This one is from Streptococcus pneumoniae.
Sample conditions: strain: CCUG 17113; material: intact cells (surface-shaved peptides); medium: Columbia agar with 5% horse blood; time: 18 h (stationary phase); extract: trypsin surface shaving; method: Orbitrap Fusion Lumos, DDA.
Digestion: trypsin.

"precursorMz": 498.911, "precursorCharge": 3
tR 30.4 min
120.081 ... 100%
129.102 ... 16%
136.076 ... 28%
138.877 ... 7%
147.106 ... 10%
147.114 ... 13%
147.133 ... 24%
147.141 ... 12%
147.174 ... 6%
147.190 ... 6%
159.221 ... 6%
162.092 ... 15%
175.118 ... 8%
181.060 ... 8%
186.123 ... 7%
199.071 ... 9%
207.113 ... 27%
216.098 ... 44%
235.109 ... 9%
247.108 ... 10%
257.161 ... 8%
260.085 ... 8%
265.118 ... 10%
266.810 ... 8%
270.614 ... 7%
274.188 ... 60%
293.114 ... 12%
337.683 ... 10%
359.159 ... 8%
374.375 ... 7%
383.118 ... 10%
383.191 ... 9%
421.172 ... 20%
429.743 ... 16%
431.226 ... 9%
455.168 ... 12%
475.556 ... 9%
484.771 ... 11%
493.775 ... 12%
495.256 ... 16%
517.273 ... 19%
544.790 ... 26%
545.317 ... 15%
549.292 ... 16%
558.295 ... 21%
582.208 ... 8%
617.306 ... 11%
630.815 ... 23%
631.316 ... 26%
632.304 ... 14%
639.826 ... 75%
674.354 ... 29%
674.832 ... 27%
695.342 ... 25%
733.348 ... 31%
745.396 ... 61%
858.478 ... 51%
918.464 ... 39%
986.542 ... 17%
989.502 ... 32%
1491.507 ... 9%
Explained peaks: 175.118 [y1 +R] | 274.188 [y2 +V] | 517.273 [y4 +QD] | 632.304 [y5 +D] | 733.348 [y6 +T] | 431.226 [y7^2 +K] | 918.464 [y8 +G] | 989.502 [y9 +A] | 495.256 [y9^2] | 544.790 [y10^2 +V] | 630.815 [y12^2 +GD] | 235.109 [b2 +FS] | 257.161 [y2-NH3] | 207.113 [a2] | 359.159 [int SGDV] | 120.081 [imm(F)] | 631.316 [y12^2 iso1]
Possible peptides:
* FSGDVAGKTDQDVR [0.99]
PTMs: none
Chemical formula: C62H99N19O24
Theoretical neutral mass: 1493.7110 Da
Share of listed intensity explained: 38%
Bonds covered: 10 of 13
Apparently also in the isolation window: SQYEQLAEQNRK (3+), giving 147.114 [y1] | 216.098 [b2] | 545.317 [y4] | 745.396 [y6] | 858.478 [y7] | 986.542 [y8]